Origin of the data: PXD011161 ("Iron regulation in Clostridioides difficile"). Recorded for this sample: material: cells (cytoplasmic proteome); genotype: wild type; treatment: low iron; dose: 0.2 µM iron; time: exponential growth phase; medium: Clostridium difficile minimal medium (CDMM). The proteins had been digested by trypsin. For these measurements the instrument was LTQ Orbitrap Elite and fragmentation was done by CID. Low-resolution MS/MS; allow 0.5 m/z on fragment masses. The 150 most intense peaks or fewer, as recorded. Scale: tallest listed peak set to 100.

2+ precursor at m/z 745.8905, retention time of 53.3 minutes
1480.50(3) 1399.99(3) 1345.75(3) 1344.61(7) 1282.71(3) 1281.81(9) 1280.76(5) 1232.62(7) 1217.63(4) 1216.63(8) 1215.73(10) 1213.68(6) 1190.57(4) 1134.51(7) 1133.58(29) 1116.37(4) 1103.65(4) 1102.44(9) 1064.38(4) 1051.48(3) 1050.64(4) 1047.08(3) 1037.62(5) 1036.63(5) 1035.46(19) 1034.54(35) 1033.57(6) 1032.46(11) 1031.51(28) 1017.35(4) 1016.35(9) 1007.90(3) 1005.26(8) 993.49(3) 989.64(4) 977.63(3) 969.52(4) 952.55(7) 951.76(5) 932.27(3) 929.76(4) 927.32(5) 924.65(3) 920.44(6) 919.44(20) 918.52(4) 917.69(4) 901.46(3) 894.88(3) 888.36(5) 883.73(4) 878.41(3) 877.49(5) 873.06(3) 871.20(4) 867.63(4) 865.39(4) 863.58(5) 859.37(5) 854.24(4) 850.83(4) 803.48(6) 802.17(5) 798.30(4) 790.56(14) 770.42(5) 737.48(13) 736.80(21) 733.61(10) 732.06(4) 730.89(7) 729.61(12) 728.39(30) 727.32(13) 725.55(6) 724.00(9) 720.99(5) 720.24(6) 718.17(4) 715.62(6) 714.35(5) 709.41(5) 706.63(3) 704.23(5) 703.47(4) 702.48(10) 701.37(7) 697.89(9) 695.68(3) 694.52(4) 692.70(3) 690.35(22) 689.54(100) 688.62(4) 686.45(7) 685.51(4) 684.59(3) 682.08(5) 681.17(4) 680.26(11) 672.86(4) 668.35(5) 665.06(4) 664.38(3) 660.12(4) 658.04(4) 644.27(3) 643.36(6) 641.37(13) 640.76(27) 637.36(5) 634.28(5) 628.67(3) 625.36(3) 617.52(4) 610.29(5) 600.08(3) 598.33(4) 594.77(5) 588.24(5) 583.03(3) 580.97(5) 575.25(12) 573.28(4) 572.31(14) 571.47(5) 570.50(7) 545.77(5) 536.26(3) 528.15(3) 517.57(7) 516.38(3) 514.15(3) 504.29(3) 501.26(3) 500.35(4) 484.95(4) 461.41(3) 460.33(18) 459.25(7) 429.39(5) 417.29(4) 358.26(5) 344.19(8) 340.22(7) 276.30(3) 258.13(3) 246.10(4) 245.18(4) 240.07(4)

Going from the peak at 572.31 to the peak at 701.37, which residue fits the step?
Subtraction gives 129.06, which matches the residue mass of glutamate (E) (129.04).

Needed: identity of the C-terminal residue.
Lysine [K].

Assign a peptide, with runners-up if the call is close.
* LPFVDESKDAIEK 99%

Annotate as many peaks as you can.
y2-H2O (258.13), b3-H2O (340.22), b3 (358.26), a4 (429.39), y4 (460.33), y4 isotope (461.41), b5 (572.31), b5 isotope (573.28), y5 (575.25), y11++ (640.76), y12++ (689.54), b6 (701.37), precursor-H2O++ (736.80), b7-H2O (770.42), y7 (790.56), y8-H2O (901.46), y8 (919.44), y8 isotope (920.44), b9 (1031.51), b9 isotope (1032.46), y9 (1034.54), y9 isotope (1035.46), b10 (1102.44), y10 (1133.58), y10 isotope (1134.51), b11 (1215.73), b11 isotope (1216.63), b12 (1344.61), b12 isotope (1345.75)

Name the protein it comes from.
Ferrous iron transport protein B (feoB, A0A031WEL2), residues 171 to 183; the same sequence is also encoded elsewhere (other genes: 2).